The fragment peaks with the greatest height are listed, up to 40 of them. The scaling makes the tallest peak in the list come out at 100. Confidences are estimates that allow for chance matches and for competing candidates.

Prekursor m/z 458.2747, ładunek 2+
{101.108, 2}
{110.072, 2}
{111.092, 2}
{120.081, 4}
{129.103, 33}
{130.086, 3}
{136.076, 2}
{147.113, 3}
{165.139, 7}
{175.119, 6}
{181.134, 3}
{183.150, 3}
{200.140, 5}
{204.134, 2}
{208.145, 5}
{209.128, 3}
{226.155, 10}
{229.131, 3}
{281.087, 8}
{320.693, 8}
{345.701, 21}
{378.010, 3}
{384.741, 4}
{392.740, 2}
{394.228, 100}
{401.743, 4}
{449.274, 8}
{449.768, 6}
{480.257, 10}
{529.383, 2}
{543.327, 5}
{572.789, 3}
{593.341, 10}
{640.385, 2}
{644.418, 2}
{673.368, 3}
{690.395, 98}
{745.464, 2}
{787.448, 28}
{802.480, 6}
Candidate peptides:
  KPPITGRF 99%
Mods: none
Chemical formula: C43H70N12O10
Theoretical neutral mass: 914.5338 Da
Intensity explained: 69%
Cleavages seen: 4 of 7
Taxon: Methanococcus maripaludis
Neutral mass: 914.535 Da
Termini: one end was not made by the enzyme
Residues whose order the peaks leave open: T5-F8
Peak identities: 480.257 [y4], 593.341 [y5], 690.395 [y6], 345.701 [y6²⁺], 787.448 [y7], 394.228 [y7²⁺], 226.155 [b2], 673.368 [y6-NH3], 208.145 [b2-H2O], 209.128 [b2-NH3], 101.108 [a1], 449.274 [precursor-H2O²⁺], 120.081 [imm. F]

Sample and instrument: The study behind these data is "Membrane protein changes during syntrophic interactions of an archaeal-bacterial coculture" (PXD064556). The study's record names Nitratidesulfovibrio vulgaris str. Hildenborough and Methanococcus maripaludis S2. Recorded for this sample: treatment: monoculture; material: whole cells; medium: CCMA medium, anaerobic, 37 °C; time: stationary phase. Proteins were cut into peptides with trypsin. The spectra come from Orbitrap Exploris 480, and fragmentation was by HCD.